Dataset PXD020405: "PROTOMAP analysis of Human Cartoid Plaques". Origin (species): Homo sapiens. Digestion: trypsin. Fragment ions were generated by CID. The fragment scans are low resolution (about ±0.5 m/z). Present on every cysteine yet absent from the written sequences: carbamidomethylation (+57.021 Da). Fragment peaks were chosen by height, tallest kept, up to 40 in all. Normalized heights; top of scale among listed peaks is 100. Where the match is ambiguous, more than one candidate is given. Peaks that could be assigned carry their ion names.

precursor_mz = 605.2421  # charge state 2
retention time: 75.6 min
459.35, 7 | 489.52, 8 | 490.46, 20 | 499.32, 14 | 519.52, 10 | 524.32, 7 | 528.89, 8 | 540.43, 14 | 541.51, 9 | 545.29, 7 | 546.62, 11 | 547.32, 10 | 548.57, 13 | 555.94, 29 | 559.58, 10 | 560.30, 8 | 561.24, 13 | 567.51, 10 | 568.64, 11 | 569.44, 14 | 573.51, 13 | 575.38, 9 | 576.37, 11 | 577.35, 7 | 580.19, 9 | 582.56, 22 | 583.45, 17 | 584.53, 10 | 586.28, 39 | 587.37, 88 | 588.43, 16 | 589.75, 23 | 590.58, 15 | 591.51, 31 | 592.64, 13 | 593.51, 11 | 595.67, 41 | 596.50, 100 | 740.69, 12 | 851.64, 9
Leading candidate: no confident match
Precursor neutral mass: 1208.470 Da